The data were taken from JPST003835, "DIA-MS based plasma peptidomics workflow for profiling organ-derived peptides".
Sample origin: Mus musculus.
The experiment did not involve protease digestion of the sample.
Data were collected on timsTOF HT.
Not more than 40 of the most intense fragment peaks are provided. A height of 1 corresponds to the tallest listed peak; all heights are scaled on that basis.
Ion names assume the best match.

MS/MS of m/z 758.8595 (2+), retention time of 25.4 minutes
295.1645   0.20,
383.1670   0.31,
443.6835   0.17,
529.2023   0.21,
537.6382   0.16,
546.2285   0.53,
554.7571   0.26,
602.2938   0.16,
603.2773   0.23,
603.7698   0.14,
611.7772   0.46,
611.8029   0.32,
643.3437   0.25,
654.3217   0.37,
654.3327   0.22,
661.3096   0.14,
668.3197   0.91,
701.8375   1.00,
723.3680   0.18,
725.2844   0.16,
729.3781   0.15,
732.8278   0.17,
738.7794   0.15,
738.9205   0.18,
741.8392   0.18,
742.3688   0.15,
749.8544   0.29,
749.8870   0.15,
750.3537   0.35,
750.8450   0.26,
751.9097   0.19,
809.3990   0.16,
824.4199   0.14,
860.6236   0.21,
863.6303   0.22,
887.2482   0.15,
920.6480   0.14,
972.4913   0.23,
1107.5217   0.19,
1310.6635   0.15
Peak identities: 295.16 -> y(2) | 723.37 -> y(7) | 824.42 -> y(8) | 701.84 -> y(13)++ | 383.17 -> b(4) | 546.23 -> b(5) | 1107.52 -> b(11) | 611.78 -> b(12)++ | 668.32 -> b(13)++ | 529.20 -> b(5)-NH3 | 749.85 -> precursor-H2O++ | 750.35 -> precursor-H2O++ iso1
Likeliest peptide: NPGNYFTKGGADLY (99%)
Modified residues: none; Molecular formula: C69H97N17O22; Monoisotopic mass: 1515.6994 Da; Mass error: +3.3 ppm; Explained intensity: 47%; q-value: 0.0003